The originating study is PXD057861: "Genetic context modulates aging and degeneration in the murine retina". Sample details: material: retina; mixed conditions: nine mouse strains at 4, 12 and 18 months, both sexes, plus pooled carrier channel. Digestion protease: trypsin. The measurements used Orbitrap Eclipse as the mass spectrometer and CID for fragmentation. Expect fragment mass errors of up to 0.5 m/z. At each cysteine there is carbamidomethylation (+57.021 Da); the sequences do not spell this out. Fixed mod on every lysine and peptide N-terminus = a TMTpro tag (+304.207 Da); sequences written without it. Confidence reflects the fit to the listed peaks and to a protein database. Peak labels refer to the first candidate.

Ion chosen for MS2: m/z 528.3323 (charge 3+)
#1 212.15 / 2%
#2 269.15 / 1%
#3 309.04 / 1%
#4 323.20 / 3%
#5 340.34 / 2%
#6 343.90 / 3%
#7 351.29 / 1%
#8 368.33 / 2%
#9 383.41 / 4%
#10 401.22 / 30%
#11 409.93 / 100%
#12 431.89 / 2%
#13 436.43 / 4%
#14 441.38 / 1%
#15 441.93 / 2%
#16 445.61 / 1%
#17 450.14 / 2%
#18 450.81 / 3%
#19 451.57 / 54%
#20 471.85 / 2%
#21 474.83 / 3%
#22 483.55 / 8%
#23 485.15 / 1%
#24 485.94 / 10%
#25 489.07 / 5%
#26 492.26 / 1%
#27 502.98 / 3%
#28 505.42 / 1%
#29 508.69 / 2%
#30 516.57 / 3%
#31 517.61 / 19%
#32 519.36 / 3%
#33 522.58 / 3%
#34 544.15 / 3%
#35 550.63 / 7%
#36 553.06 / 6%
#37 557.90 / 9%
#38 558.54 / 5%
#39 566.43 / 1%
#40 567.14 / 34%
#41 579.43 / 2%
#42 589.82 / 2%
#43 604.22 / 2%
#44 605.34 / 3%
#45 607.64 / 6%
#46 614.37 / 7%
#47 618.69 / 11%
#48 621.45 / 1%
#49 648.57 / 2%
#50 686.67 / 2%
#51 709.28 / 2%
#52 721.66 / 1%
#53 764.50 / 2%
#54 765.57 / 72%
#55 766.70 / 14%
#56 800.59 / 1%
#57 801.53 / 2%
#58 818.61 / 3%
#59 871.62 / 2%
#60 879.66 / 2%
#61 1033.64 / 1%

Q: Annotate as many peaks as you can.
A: 451.57 [y1], 550.63 [y2], 607.64 [y3], 818.61 [y5], 409.93 [y5²⁺], 483.55 [y6²⁺], 618.69 [b3], 765.57 [b4], 383.41 [b4²⁺], 431.89 [b5²⁺], 489.07 [b6²⁺], 517.61 [b7²⁺], 567.14 [b8²⁺], 508.69 [b7-H2O²⁺], 557.90 [b8-H2O²⁺], 766.70 [b4 isotope]

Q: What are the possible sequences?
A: SILFPNGVK
Conf.: 0.99

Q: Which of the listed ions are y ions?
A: y1, y2, y3, y5 and y6.

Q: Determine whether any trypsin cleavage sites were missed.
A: Zero.

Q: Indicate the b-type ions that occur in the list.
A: b3, b4, b5, b6, b7 and b8.